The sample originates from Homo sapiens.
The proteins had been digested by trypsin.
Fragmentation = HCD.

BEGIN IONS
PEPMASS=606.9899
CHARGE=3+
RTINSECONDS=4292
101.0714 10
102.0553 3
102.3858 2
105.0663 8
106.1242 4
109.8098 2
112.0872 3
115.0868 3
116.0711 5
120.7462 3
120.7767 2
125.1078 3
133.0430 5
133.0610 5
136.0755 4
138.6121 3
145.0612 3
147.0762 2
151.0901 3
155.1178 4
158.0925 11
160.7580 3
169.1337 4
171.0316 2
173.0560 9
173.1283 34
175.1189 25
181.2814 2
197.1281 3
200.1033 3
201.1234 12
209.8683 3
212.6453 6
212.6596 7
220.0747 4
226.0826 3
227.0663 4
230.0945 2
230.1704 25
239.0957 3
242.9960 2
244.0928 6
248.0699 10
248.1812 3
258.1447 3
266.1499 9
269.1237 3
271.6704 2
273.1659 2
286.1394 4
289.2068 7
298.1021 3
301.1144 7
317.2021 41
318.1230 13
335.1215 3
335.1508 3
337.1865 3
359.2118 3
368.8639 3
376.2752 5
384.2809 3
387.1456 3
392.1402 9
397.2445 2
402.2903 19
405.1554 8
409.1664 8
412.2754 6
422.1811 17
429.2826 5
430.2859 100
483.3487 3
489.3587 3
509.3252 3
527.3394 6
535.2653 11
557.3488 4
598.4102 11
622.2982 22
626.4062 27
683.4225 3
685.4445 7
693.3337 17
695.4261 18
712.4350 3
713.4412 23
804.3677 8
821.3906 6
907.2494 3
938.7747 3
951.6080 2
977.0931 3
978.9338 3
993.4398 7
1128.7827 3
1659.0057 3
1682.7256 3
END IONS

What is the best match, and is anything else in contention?
[+229.1629]-SLPVSLGDQASISC[+57.0215]R
Estimated probability: 99%

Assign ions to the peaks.
175.1189 y1 | 335.1508 y2 | 422.1811 y3 | 535.2653 y4 | 622.2982 y5 | 693.3337 y6 | 821.3906 y7 | 993.4398 y9 | 317.2021 b1 | 430.2859 b2 | 527.3394 b3 | 626.4062 b4 | 713.4412 b5 | 158.0925 y1-NH3 | 318.1230 y2-NH3 | 405.1554 y3-NH3 | 804.3677 y7-NH3 | 412.2754 b2-H2O | 509.3252 b3-H2O | 695.4261 b5-H2O | 289.2068 a1 | 402.2903 a2 | 598.4102 a4 | 685.4445 a5 | 145.0612 int. GD-CO | 169.1337 int. PV-CO | 173.0560 int. GD | 173.1283 int. SL-CO | 197.1281 int. PV | 200.1033 int. QA | 201.1234 int. SL | 220.0747 int. SC[+57.0215]-CO | 244.0928 int. DQ | 248.0699 int. SC[+57.0215] | 258.1447 int. SLG | 286.1394 int. LGD | 301.1144 int. GDQ | 397.2445 int. LPVS | 101.0714 imm Q | 112.0872 imm R-NH3 | 133.0430 imm C(cam) | 230.1704 cleaved tag

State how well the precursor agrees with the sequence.
Calculated m/z: 606.9909; error: -1.6 ppm.

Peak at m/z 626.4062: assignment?
m/z 626.4062: b4, the first 4 residues (SLPV), charge 1+.

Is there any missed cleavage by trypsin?
No, none.